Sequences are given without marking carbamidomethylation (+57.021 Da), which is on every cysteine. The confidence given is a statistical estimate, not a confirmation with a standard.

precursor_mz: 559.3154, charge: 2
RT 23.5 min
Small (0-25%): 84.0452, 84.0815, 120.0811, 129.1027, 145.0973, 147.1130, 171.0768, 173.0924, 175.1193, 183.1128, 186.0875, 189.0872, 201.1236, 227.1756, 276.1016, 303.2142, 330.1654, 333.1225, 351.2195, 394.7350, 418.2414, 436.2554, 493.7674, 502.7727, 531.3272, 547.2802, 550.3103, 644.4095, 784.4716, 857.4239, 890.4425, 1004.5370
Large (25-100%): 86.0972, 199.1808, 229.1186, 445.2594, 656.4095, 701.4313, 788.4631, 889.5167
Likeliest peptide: LDTSGLIDRK
Est. probability: 99%
Monoisotopic mass: 1116.6139 Da | Precursor error: +2.1 ppm | Share of listed intensity explained: 79% | Backbone bonds with an ion: 9 of 9 | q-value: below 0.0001 | Protein match: 3-oxoacyl-[acyl-carrier-protein] synthase 1 (fabB, A0A6L9JP37) | Position in protein: 54-63 | Neutral mass: 1116.616 Da | Order not fixed by the main ion series: none
Assignments: K-NH3 immonium = 84.0815; L/I immonium = 86.0972; y1-H2O = 129.1027; y1 = 147.1130; int(TS-H2O) = 171.0768; int(TS) = 189.0872; int(LI-CO) = 199.1808; a2 = 201.1236; int(LI) = 227.1756; b2 = 229.1186; y2 = 303.2142; b3 = 330.1654; y6^2+ = 351.2195; y7^2+ = 394.7350; y3 = 418.2414; y8-H2O^2+ = 436.2554; y8^2+ = 445.2594; y9-H2O^2+ = 493.7674; y9^2+ = 502.7727; y4 = 531.3272; precursor-H2O^2+ = 550.3103; y5 = 644.4095; y6 = 701.4313; y7 = 788.4631; y8 = 889.5167; y9 = 1004.5370

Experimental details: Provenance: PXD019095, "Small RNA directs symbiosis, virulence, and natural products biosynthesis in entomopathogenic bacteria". Sample organism: Photorhabdus laumondii. Protein digestion was performed with trypsin. Instrument: Q Exactive.